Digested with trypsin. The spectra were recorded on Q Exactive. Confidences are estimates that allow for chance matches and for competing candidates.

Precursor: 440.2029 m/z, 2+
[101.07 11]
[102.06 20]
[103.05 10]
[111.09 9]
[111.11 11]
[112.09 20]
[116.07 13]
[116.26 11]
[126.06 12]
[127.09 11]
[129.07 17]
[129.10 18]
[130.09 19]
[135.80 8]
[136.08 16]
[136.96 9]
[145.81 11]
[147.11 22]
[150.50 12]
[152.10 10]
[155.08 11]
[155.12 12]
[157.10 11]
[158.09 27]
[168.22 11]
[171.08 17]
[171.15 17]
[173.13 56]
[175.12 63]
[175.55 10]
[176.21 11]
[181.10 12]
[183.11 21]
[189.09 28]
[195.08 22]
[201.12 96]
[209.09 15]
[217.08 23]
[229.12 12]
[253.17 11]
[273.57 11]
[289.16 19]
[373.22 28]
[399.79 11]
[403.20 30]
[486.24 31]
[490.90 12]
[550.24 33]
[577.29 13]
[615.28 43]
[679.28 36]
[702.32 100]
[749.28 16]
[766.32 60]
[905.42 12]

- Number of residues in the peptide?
  Residues: 7.

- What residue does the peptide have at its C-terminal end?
  Residue: arginine (R).

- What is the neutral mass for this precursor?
  Using (m/z − 1.00728) × 2, the mass is 878.391 Da.

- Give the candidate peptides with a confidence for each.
  * LSEM[Oxidation]NNR (99%)

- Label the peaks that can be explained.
  102.06 → immonium E
112.09 → immonium R-NH3
158.09 → y1-NH3
173.13 → a2
175.12 → y1
183.11 → b2-H2O
201.12 → b2
289.16 → y2
403.20 → y3
486.24 → y4-CH4SO
550.24 → y4
615.28 → y5-CH4SO
679.28 → y5
702.32 → y6-CH4SO
749.28 → y6-NH3
766.32 → y6

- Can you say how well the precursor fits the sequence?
  The calculated value is m/z 440.2031, and the resulting error is -0.4 ppm.